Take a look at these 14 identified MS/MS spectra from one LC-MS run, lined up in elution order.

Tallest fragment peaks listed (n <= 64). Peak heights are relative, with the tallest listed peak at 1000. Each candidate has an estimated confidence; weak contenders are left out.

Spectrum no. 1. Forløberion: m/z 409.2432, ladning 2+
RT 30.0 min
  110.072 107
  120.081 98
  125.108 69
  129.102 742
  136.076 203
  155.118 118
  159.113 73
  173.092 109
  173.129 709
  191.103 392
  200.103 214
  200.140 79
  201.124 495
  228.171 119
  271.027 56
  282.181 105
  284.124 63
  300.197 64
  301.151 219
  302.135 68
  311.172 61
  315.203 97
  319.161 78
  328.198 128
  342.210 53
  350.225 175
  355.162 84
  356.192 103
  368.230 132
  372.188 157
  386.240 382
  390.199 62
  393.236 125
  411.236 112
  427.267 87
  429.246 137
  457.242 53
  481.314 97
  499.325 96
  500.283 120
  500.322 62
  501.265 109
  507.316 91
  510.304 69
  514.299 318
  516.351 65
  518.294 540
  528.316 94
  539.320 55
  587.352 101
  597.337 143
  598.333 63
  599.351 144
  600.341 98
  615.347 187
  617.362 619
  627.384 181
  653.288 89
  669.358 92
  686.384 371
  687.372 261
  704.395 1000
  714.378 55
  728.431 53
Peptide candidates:
#1 LSVKAQTA, probability 0.99
Elemental formula: C35H64N10O12; Calculated mass: 816.4705 Da; Source protein: Carbamoyl-phosphate synthase [ammonia], mitochondrial (CPS1, P31327); Precursor neutral mass: 816.472 Da
Fragment annotation:
| m/z | ion |
|---|---|
| 173.092 | y2-H2O |
| 173.129 | a2 |
| 191.103 | y2 |
| 200.103 | int(AQ) |
| 200.140 | int(KA) |
| 201.124 | b2 |
| 228.171 | int(VK) |
| 282.181 | b3-H2O |
| 301.151 | y3-H2O |
| 302.135 | y3-NH3 |
| 315.203 | int(SVK) |
| 319.161 | y3 |
| 328.198 | int(KAQ) |
| 372.188 | y4-H2O |
| 386.240 | int(SVKA) |
| 390.199 | y4 |
| 427.267 | int(VKAQ) |
| 429.246 | int(KAQT) |
| 481.314 | b5-H2O |
| 499.325 | b5 |
| 500.283 | y5-H2O |
| 501.265 | y5-NH3 |
| 518.294 | y5 |
| 599.351 | y6-H2O |
| 600.341 | y6-NH3 |
| 617.362 | y6 |
| 627.384 | b6 |
| 686.384 | y7-H2O |
| 687.372 | y7-NH3 |
| 704.395 | y7 |
| 728.431 | b7 |

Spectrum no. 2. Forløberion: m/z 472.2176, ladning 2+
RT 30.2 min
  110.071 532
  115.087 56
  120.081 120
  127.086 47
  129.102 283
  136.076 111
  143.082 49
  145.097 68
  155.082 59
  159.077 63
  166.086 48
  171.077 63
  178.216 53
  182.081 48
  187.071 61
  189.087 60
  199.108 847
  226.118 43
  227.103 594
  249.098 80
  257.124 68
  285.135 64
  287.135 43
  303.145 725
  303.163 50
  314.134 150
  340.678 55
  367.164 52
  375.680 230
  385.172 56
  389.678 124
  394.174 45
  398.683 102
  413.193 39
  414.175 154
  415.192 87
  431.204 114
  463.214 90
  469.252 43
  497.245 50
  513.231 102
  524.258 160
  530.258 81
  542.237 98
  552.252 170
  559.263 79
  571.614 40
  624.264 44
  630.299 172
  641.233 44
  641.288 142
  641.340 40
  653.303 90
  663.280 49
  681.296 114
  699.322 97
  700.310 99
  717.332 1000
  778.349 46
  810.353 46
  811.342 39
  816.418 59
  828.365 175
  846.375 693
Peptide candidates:
#1 PESAQQHF, probability 0.99
Elemental formula: C41H58N12O14; Calculated mass: 942.4195 Da; Source protein: E3 SUMO-protein ligase ZNF451 (ZNF451, Q9Y4E5); Precursor neutral mass: 942.421 Da
Fragment annotation:
| m/z | ion |
|---|---|
| 110.071 | immonium H |
| 120.081 | immonium F |
| 159.077 | int(SA) |
| 166.086 | y1 |
| 199.108 | a2 |
| 227.103 | b2 |
| 257.124 | int(QQ) |
| 285.135 | y2-H2O |
| 287.135 | int(SAQ) |
| 303.145 | y2 |
| 314.134 | b3 |
| 367.164 | b4-H2O |
| 385.172 | b4 |
| 389.678 | b7²⁺ |
| 413.193 | y3-H2O |
| 414.175 | y3-NH3 |
| 415.192 | int(SAQQ) |
| 431.204 | y3 |
| 463.214 | precursor-H2O²⁺ |
| 513.231 | b5 |
| 542.237 | y4-NH3 |
| 559.263 | y4 |
| 624.264 | b6-NH3 |
| 630.299 | y5 |
| 641.288 | b6 |
| 699.322 | y6-H2O |
| 700.310 | y6-NH3 |
| 717.332 | y6 |
| 778.349 | b7 |
| 828.365 | y7-H2O |
| 846.375 | y7 |

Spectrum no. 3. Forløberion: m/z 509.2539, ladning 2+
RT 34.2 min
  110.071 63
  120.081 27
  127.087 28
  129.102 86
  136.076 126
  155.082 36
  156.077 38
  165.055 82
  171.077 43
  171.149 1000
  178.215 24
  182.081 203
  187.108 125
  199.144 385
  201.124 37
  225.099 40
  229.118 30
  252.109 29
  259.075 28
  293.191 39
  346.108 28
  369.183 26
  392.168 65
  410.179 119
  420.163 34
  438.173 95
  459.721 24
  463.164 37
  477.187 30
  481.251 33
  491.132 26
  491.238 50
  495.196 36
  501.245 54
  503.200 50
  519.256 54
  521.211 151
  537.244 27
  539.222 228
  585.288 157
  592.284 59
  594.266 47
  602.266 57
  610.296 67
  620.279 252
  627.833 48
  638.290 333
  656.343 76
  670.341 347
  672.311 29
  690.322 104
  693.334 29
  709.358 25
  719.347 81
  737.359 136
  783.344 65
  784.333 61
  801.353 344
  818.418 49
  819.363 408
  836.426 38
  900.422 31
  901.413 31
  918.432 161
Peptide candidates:
#1 VVEGNHTVY, probability 0.99
Elemental formula: C45H68N12O15; Calculated mass: 1016.4927 Da; Source protein: Cytohesin-1 (CYTH1, Q15438); Precursor neutral mass: 1016.493 Da
Fragment annotation:
| m/z | ion |
|---|---|
| 110.071 | immonium H |
| 136.076 | immonium Y |
| 171.149 | a2 |
| 182.081 | y1 |
| 199.144 | b2 |
| 201.124 | int(TV) |
| 229.118 | int(VE) |
| 252.109 | int(NH) |
| 369.183 | b7²⁺ |
| 410.179 | int(GNHT) |
| 438.173 | int(EGNH) |
| 459.721 | y8²⁺ |
| 501.245 | y4-H2O |
| 519.256 | y4 |
| 672.311 | y6-H2O |
| 690.322 | y6 |
| 719.347 | b7-H2O |
| 737.359 | b7 |
| 801.353 | y7-H2O |
| 818.418 | b8-H2O |
| 819.363 | y7 |
| 836.426 | b8 |
| 900.422 | y8-H2O |
| 901.413 | y8-NH3 |
| 918.432 | y8 |

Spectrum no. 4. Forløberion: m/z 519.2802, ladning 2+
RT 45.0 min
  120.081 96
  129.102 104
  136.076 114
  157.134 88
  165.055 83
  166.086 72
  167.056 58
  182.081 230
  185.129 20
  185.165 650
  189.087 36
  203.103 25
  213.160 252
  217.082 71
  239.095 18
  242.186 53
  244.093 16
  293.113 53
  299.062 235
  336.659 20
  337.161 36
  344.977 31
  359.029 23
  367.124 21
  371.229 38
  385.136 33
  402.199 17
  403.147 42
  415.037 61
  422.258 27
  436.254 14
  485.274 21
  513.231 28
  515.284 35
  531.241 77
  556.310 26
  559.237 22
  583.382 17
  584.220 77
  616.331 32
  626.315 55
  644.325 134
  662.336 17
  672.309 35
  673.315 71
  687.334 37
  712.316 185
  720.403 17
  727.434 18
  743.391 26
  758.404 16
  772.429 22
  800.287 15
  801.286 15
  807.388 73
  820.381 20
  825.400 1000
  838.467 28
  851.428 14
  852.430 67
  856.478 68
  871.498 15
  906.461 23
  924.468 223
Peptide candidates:
#1 IVLKEGSEY, probability 0.99
Elemental formula: C47H76N10O16; Calculated mass: 1036.5441 Da; Source protein: Rho GDP-dissociation inhibitor 2 (ARHGDIB, P52566); Precursor neutral mass: 1036.546 Da
Fragment annotation:
| m/z | ion |
|---|---|
| 136.076 | immonium Y |
| 182.081 | y1 |
| 185.165 | a2 |
| 189.087 | int(SE-CO) |
| 213.160 | b2 |
| 217.082 | int(SE) |
| 242.186 | int(LK) |
| 293.113 | y2-H2O |
| 371.229 | int(LKE) |
| 402.199 | int(KEGS) |
| 403.147 | int(EGSE) |
| 583.382 | b5 |
| 584.220 | y5 |
| 712.316 | y6 |
| 727.434 | b7 |
| 807.388 | y7-H2O |
| 825.400 | y7 |
| 838.467 | b8-H2O |
| 856.478 | b8 |
| 906.461 | y8-H2O |
| 924.468 | y8 |

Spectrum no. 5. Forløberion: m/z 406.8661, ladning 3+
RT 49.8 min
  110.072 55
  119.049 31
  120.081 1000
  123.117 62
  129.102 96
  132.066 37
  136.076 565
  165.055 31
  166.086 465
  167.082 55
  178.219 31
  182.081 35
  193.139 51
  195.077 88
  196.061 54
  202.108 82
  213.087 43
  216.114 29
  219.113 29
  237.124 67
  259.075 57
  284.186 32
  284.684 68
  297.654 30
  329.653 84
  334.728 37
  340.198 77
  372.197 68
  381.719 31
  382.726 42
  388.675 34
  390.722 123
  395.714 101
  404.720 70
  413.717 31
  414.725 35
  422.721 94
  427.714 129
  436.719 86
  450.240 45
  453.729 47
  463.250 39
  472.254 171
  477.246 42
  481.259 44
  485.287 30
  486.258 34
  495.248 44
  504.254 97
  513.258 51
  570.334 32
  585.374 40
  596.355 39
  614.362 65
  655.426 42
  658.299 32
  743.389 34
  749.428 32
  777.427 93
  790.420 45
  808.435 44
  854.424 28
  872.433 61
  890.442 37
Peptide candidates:
#1 EM[Oxidation]KDRITYF, probability 0.90
Elemental formula: C54H83N13O17S; Calculated mass: 1217.5751 Da; Source protein: Dedicator of cytokinesis protein 7 (DOCK7, Q96N67); Precursor neutral mass: 1217.576 Da
Fragment annotation:
| m/z | ion |
|---|---|
| 120.081 | immonium F |
| 136.076 | immonium Y |
| 166.086 | y1 |
| 213.087 | b2-CH4SO |
| 259.075 | b2-H2O |
| 329.653 | b5-H2O²⁺ |
| 436.719 | b7-H2O²⁺ |
| 463.250 | y7-NH3²⁺ |
| 658.299 | b5-H2O |
| 872.433 | b7-H2O |
| 890.442 | b7 |

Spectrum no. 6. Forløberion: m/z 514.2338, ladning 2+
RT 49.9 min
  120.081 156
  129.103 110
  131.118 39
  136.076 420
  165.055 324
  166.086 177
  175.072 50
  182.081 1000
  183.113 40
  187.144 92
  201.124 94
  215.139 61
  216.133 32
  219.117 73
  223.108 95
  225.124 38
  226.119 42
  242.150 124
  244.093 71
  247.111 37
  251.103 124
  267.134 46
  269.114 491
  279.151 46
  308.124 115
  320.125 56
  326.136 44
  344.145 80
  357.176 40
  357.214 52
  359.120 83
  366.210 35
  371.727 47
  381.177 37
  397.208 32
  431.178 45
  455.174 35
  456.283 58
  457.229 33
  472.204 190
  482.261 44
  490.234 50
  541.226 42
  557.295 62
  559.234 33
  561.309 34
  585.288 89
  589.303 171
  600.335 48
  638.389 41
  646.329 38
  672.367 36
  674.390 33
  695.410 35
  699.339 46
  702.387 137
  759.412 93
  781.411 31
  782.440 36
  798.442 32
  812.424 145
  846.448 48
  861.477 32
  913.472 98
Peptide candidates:
#1 LQDDISSSY, probability 0.99
Elemental formula: C43H66N10O19; Calculated mass: 1026.4506 Da; Source protein: Stearoyl-CoA desaturase (SCD, O00767); Precursor neutral mass: 1026.453 Da
Fragment annotation:
| m/z | ion |
|---|---|
| 136.076 | immonium Y |
| 175.072 | int(SS) |
| 182.081 | y1 |
| 183.113 | int(IS-H2O) |
| 201.124 | int(IS) |
| 225.124 | b2-NH3 |
| 242.150 | b2 |
| 244.093 | int(QD) |
| 251.103 | y2-H2O |
| 269.114 | y2 |
| 344.145 | int(DDI) |
| 357.176 | b3 |
| 359.120 | int(QDD) |
| 431.178 | int(DDIS) |
| 455.174 | b4-NH3 |
| 472.204 | b4 |
| 557.295 | a5 |
| 585.288 | b5 |
Further peaks fit a co-eluting peptide: M[Oxidation]VKDVIGSY (2+, m/z 514.26): b2 247.111, y3 326.136, b4 490.234, b5 589.303, b6 702.387, b7 759.412, y7 781.411

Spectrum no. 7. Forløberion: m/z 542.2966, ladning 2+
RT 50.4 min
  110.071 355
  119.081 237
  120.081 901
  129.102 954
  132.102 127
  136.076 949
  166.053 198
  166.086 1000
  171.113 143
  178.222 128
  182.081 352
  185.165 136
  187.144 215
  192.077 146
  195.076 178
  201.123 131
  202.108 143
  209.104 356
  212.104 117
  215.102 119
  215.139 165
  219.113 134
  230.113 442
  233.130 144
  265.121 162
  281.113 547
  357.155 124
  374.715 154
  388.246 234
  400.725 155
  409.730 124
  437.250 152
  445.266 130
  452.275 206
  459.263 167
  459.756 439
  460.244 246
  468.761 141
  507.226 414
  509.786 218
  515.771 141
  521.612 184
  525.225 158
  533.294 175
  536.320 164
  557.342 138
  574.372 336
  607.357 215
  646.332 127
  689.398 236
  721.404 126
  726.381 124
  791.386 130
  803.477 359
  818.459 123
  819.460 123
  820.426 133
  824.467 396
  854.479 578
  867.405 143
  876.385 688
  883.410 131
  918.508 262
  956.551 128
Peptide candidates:
#1 TQKKAFVDF, probability 0.99
Elemental formula: C51H78N12O14; Calculated mass: 1082.5760 Da; Source protein: Inositol polyphosphate 5-phosphatase OCRL (OCRL, Q01968); Precursor neutral mass: 1082.579 Da
Fragment annotation:
| m/z | ion |
|---|---|
| 120.081 | immonium F |
| 166.086 | y1 |
| 212.104 | b2-H2O |
| 230.113 | b2 |
| 281.113 | y2 |
| 459.756 | b8²⁺ |
| 533.294 | precursor-H2O²⁺ |
| 557.342 | b5 |
| 726.381 | y6 |
| 803.477 | b7 |
| 854.479 | y7 |
| 918.508 | b8 |
Further peaks fit a co-eluting peptide: EAYNAVVRY (2+, m/z 542.78): y1 182.081, y3 437.250, y4 536.320, y5 607.357, y6 721.404

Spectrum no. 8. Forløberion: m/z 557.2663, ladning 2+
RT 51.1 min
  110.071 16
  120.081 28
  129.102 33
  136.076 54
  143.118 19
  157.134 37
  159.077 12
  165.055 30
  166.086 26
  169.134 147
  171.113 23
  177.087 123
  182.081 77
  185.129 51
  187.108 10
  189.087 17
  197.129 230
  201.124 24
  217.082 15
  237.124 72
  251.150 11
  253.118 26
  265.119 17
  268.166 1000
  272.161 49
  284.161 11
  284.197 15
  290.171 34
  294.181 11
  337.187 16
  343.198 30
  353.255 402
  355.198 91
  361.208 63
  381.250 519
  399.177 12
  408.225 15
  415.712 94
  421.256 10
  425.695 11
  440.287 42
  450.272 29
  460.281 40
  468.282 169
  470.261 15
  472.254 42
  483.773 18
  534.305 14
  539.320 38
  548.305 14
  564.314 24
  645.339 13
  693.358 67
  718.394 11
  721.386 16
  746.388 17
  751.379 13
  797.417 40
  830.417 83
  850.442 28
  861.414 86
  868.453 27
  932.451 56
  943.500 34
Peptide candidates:
#1 DTIRM[Oxidation]IDAY, probability 0.90
Elemental formula: C47H76N12O17S; Calculated mass: 1112.5172 Da; Source protein: Interferon-induced helicase C domain-containing protein 1 (IFIH1, Q9BYX4); Precursor neutral mass: 1112.518 Da
Fragment annotation:
| m/z | ion |
|---|---|
| 136.076 | immonium Y |
| 182.081 | y1 |
| 189.087 | a2 |
| 217.082 | b2 |
| 253.118 | y2 |
| 718.394 | a6 |
| 746.388 | b6 |
| 797.417 | b7-CH4SO |
| 861.414 | b7 |
| 868.453 | b8-CH4SO |
| 932.451 | b8 |

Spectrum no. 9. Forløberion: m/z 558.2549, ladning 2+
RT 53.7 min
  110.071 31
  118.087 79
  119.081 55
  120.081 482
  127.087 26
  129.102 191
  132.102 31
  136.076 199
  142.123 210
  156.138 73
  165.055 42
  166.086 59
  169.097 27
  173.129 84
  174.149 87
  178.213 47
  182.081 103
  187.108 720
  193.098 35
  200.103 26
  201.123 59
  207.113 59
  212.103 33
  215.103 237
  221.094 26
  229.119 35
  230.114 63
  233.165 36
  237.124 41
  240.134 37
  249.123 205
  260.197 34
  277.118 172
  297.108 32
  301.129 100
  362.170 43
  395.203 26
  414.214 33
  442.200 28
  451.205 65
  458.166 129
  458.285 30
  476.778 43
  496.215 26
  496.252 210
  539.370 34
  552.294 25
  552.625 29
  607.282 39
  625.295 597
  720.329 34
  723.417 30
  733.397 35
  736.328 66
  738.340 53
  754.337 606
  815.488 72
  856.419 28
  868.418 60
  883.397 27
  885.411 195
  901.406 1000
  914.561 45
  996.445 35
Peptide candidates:
#1 DVFEETRGY, probability 0.99
Elemental formula: C49H70N12O18; Calculated mass: 1114.4931 Da; Source protein: Homogentisate 1,2-dioxygenase (HGD, Q93099); Precursor neutral mass: 1114.495 Da
Fragment annotation:
| m/z | ion |
|---|---|
| 120.081 | immonium F |
| 136.076 | immonium Y |
| 182.081 | y1 |
| 187.108 | a2 |
| 215.103 | b2 |
| 221.094 | y2-H2O |
| 249.123 | int(FE-CO) |
| 277.118 | int(FE) |
| 362.170 | b3 |
| 395.203 | y3 |
| 442.200 | y7-H2O²⁺ |
| 451.205 | y7²⁺ |
| 496.252 | y4 |
| 607.282 | y5-H2O |
| 625.295 | y5 |
| 736.328 | y6-H2O |
| 754.337 | y6 |
| 883.397 | y7-H2O |
| 901.406 | y7 |

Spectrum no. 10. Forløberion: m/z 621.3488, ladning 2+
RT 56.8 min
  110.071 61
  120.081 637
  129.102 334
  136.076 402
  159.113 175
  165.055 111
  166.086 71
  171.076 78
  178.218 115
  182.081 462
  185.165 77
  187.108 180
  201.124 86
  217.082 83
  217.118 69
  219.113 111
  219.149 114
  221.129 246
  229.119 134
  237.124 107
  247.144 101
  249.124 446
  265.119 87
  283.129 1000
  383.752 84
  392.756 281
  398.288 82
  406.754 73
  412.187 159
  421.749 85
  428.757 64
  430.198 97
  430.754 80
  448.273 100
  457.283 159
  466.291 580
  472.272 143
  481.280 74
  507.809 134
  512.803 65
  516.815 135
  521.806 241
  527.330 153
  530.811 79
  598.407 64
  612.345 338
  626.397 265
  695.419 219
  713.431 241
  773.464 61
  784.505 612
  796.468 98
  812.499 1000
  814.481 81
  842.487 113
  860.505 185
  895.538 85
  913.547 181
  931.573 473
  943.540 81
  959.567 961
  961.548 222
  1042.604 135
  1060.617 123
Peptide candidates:
#1 RIKEVSVFTY, probability 0.99
Elemental formula: C58H92N14O16; Calculated mass: 1240.6816 Da; Source protein: Phosphatidylinositol 4-phosphate 3-kinase C2 domain-containing subunit alpha (PIK3C2A, O00443); Precursor neutral mass: 1240.683 Da
Fragment annotation:
| m/z | ion |
|---|---|
| 120.081 | immonium F |
| 136.076 | immonium Y |
| 159.113 | int(VS-CO) |
| 182.081 | y1 |
| 187.108 | int(VS) |
| 201.124 | int(EV-CO) |
| 219.149 | int(VF-CO) |
| 221.129 | int(FT-CO) |
| 229.119 | int(EV) |
| 247.144 | int(VF) |
| 249.124 | int(FT) |
| 265.119 | y2-H2O |
| 283.129 | y2 |
| 398.288 | b3 |
| 406.754 | b7²⁺ |
| 412.187 | y3-H2O |
| 430.198 | y3 |
| 521.806 | b9-H2O²⁺ |
| 527.330 | b4 |
| 530.811 | b9²⁺ |
| 598.407 | a5 |
| 612.345 | precursor-H2O²⁺ |
| 626.397 | b5 |
| 695.419 | b6-H2O |
| 713.431 | b6 |
| 784.505 | a7 |
| 812.499 | b7 |
| 931.573 | a8 |
| 959.567 | b8 |
| 1042.604 | b9-H2O |
| 1060.617 | b9 |

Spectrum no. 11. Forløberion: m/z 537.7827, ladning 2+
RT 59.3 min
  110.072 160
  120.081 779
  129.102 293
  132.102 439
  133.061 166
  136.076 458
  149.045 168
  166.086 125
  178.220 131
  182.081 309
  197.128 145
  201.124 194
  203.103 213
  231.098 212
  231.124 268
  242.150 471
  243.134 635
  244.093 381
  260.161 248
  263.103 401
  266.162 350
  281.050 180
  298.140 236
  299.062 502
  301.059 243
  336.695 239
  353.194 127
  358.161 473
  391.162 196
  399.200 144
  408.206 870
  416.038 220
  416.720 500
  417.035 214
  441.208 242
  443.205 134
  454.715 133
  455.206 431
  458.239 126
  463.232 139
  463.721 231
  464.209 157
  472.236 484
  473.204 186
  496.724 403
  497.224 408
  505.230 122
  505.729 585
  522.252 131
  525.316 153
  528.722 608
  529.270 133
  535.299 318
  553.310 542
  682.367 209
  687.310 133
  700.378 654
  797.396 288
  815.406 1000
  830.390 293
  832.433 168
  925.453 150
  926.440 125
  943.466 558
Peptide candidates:
#1 KHSSIFDQL, probability 0.99
Elemental formula: C48H75N13O15; Calculated mass: 1073.5506 Da; Source protein: 55 kDa erythrocyte membrane protein (MPP1, Q00013); Precursor neutral mass: 1073.551 Da
Fragment annotation:
| m/z | ion |
|---|---|
| 110.072 | immonium H |
| 120.081 | immonium F |
| 132.102 | y1 |
| 201.124 | int(SI) |
| 242.150 | y2-H2O |
| 243.134 | y2-NH3 |
| 244.093 | int(DQ) |
| 260.161 | y2 |
| 263.103 | int(FD) |
| 266.162 | b2 |
| 353.194 | b3 |
| 358.161 | y3-NH3 |
| 391.162 | int(FDQ) |
| 399.200 | b7-H2O²⁺ |
| 408.206 | b7²⁺ |
| 463.232 | b8-H2O²⁺ |
| 463.721 | b8-NH3²⁺ |
| 472.236 | b8²⁺ |
| 505.230 | y4-NH3 |
| 522.252 | y4 |
| 525.316 | a5 |
| 529.270 | precursor-NH3²⁺ |
| 535.299 | b5-H2O |
| 553.310 | b5 |
| 682.367 | b6-H2O |
| 700.378 | b6 |
| 797.396 | b7-H2O |
| 815.406 | b7 |
| 925.453 | b8-H2O |
| 926.440 | b8-NH3 |
| 943.466 | b8 |

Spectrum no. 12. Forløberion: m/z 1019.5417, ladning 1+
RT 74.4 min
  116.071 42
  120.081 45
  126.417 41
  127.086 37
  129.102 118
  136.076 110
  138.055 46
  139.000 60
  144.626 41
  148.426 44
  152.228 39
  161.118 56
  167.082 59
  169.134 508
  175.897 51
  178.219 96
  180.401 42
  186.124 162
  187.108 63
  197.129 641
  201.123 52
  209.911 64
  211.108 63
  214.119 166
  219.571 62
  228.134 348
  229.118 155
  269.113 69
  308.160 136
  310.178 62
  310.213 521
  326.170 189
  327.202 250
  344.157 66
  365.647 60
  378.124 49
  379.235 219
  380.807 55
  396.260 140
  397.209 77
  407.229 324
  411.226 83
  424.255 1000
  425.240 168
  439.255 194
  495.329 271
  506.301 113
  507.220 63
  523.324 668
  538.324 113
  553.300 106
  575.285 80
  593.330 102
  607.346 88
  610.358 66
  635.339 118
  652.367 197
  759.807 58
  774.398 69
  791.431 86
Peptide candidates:
#1 EVPVLNVSY, probability 0.99
Elemental formula: C47H74N10O15; Calculated mass: 1018.5335 Da; Source protein: ATP-binding cassette sub-family E member 1 (ABCE1, P61221); Precursor neutral mass: 1018.534 Da
Fragment annotation:
| m/z | ion |
|---|---|
| 136.076 | immonium Y |
| 201.123 | a2 |
| 229.118 | b2 |
| 269.113 | y2 |
| 326.170 | b3 |
| 407.229 | b4-H2O |
| 425.240 | b4 |
| 538.324 | b5 |
| 635.339 | b6-NH3 |
| 652.367 | b6 |
| 774.398 | y7-NH3 |
| 791.431 | y7 |

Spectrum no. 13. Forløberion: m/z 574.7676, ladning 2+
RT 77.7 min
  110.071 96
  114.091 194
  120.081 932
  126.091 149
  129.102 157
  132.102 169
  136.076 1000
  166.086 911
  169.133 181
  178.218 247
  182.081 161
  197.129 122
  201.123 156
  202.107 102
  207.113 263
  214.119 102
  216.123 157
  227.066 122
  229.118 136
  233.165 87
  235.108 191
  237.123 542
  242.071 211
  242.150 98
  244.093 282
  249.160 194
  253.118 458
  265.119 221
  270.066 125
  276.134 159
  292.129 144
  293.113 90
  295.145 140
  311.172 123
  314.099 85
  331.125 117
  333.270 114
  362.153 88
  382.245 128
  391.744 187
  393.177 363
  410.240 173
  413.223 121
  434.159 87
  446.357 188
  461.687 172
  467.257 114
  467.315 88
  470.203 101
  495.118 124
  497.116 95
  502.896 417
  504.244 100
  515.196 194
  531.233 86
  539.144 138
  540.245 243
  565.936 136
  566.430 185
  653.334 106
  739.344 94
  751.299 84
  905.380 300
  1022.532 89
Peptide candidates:
#1 TYQFIDQSF, probability 0.99
Elemental formula: C54H73N11O17; Calculated mass: 1147.5186 Da; Source protein: NACHT, LRR and PYD domains-containing protein 6 (NLRP6, P59044); Precursor neutral mass: 1147.521 Da
Fragment annotation:
| m/z | ion |
|---|---|
| 120.081 | immonium F |
| 136.076 | immonium Y |
| 166.086 | y1 |
| 235.108 | y2-H2O |
| 237.123 | a2 |
| 253.118 | y2 |
| 265.119 | b2 |
| 331.125 | int(DQS) |
| 393.177 | b3 |
| 504.244 | int(QFID) |
| 540.245 | b4 |
| 653.334 | b5 |

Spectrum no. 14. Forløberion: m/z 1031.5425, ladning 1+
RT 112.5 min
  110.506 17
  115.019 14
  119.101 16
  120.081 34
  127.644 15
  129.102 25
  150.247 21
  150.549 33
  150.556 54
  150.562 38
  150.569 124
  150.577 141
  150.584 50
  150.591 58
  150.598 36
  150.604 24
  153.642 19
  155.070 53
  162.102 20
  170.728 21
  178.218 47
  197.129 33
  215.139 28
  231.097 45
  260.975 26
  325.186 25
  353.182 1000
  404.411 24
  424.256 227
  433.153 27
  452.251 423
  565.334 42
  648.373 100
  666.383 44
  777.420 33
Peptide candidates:
#1 [Gln->pyro-Glu]-QLQVLTEAF, probability 0.99
Elemental formula: C48H74N10O15; Calculated mass: 1030.5335 Da; Source protein: Peflin (PEF1, Q9UBV8); Precursor neutral mass: 1030.535 Da
Fragment annotation:
| m/z | ion |
|---|---|
| 120.081 | immonium F |
| 197.129 | a2 |
| 215.139 | int(LT) |
| 231.097 | int(TE) |
| 325.186 | a3 |
| 353.182 | b3 |
| 424.256 | a4 |
| 452.251 | b4 |
| 565.334 | b5 |
| 648.373 | b6-H2O |
| 666.383 | b6 |
| 777.420 | b7-H2O |

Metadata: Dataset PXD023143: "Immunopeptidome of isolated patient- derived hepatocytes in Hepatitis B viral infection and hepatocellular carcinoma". Sampled organism(s): Homo sapiens. The study maps HLA class I peptides presented by primary hepatocytes isolated from liver tissue of patients with HBV infection and/or hepatocellular carcinoma, to find HBV-derived and tumour-associated antigen peptides for immunotherapy. Hepatocytes from tumour-free and tumour tissues were isolated without perfusion, HLA-I complexes were immunoprecipitated, and the eluted peptides were identified by LC-MS/MS. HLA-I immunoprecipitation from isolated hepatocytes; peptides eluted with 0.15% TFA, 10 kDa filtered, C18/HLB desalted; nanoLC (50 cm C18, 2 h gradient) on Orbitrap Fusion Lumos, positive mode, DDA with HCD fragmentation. The sample: extract: HLA-I bound peptides (immunoprecipitation). Protease treatment was omitted before the peptides were measured. Acquisition: HCD on Orbitrap Fusion Lumos.